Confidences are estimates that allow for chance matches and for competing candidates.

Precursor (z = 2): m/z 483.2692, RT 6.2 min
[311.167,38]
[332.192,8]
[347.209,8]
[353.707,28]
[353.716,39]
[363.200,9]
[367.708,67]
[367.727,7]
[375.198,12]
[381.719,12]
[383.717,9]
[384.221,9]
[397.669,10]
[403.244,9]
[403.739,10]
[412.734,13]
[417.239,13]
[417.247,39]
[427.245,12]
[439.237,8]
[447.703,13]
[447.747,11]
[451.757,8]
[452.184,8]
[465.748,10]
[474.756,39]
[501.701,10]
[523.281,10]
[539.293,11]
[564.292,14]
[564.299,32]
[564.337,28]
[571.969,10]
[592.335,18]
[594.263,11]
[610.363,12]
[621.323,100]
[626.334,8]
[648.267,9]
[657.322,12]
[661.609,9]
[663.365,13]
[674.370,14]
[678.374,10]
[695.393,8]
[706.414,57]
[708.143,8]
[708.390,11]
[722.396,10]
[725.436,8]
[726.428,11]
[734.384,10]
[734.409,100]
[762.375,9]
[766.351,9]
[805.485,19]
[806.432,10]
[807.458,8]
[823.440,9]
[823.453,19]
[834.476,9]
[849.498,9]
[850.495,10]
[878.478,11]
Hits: {"AAGARHGLVN": "high"}
Modifications: none | Elemental formula: C40H68N16O12 | Monoisotopic mass: 964.5203 Da | Precursor mass error: +3.7 ppm | Cleavages seen: 9 of 9 | From protein: Sarcosine dehydrogenase, mitochondrial (Sardh, Q99LB7) | Order not fixed by the main ion series: none
Peak annotations: b7(2+) 311.167, b8(2+) 367.708, y7(2+) 383.717, y4-H2O 384.221, b9(2+) 417.239, b5 427.245, y9-NH3(2+) 439.237, y9(2+) 447.747, precursor-NH3(2+) 474.756, y5 539.293, b6 564.299, b7 621.323, y6-NH3 678.374, y6 695.393, a8 706.414, b8 734.409, y8-NH3 806.432, y8 823.453

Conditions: Taxonomy: Mus musculus. No protease step here; the peptides were measured undigested. Spectra were acquired on timsTOF HT.